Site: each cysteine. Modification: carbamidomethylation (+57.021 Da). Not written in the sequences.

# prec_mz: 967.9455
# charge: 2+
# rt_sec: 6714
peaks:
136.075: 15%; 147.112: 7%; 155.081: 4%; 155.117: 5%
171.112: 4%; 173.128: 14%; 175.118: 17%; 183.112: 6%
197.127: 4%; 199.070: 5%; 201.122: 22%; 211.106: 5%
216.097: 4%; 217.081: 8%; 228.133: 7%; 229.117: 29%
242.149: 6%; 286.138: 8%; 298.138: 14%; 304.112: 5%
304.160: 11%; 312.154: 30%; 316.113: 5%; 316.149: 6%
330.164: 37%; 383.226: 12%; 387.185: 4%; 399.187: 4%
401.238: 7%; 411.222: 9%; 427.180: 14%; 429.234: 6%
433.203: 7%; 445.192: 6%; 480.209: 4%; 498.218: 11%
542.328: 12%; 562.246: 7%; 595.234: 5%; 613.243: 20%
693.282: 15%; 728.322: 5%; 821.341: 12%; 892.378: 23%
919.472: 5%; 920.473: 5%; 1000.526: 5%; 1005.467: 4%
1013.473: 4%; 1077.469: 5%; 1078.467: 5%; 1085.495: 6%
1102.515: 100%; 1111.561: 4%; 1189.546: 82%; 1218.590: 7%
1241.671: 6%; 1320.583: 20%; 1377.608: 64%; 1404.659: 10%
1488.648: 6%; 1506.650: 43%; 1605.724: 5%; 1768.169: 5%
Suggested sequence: LDTVEGMSPLAQMEEER
Conf.: 0.99
Formula: C79H131N21O31S2
Theoretical neutral mass: 1933.8761 Da
Backbone bonds with an ion: 15 of 16
Protein match: Septin (SEPTIN7, A0A671WQN1)
Protein positions: 320-336
Precursor neutral mass: 1933.876 Da
Order taken from the database: L1-D2
Fragment assignments: y1 (175.118); int. DT-18 (199.070); a2 (201.122); b2-18 (211.106); int. DT (217.081); b2 (229.117); int. VEG (286.138); int. DTV-18 (298.138); y2 (304.160); b3-18 (312.154); int. DTV (316.149); b3 (330.164); int. TVEG (387.185); a4 (401.238); b4-18 (411.222); b4 (429.234); y3 (433.203); int. DTVE (445.192); y4 (562.246); y5 (693.282); b7-18 (728.322); y6 (821.341); y7 (892.378); y8 (1005.467); y9-17 (1085.495); y9 (1102.515); y10 (1189.546); y11 (1320.583); y12 (1377.608); y13-18 (1488.648); y13 (1506.650); y14 (1605.724)

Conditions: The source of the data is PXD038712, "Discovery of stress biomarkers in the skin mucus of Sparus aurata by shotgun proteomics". Source organism: Sparus aurata. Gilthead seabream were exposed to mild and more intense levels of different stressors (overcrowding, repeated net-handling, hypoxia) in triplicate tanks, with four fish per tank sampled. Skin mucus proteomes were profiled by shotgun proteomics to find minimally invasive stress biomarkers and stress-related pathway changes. The proteins had been digested by trypsin. Analysis was carried out on Q Exactive.